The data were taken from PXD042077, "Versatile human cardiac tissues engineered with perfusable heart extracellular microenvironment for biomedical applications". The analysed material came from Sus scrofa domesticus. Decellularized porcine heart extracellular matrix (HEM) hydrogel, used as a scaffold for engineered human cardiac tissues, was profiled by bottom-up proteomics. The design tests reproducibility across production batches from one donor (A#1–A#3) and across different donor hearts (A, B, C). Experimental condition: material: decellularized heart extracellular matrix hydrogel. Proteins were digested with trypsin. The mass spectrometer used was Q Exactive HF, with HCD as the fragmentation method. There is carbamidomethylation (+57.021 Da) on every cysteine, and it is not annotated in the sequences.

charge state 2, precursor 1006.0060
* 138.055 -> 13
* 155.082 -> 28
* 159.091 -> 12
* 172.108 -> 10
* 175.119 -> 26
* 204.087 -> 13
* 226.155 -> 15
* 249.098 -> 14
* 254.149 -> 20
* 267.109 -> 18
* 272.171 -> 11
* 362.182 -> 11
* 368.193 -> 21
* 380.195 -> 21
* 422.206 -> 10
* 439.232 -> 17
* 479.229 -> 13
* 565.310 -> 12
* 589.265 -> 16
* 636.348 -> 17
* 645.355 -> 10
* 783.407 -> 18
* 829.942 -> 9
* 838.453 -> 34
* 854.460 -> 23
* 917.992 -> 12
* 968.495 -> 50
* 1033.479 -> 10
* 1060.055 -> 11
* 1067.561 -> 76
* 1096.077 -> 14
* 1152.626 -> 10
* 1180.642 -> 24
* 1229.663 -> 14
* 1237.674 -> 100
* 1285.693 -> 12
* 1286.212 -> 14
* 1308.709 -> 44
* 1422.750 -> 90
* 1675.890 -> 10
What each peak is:
155.082  int(PG)
175.119  y1
254.149  int(PGV)
368.193  int(PGVN)
439.232  int(PGVNA)
565.310  y5
589.265  b6
636.348  y6
783.407  y7
829.942  y17-NH3++
838.453  y17++
854.460  y8
968.495  y9
1067.561  y10
1180.642  y11
1237.674  y12
1308.709  y13
1422.750  y14
1675.890  y17
Interpretation: GYDPGVNAGIVNAFATAAFR [0.99]
Elemental formula: C91H135N25O27
Theoretical neutral mass: 2009.9959 Da
Mass error: +0.8 ppm
Share of listed intensity explained: 70%
Bond coverage: 12 of 19
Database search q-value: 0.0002
Precursor neutral mass: 2009.997 Da
Order not shown by the fragments: G1-D3, P4-V6, T16-F19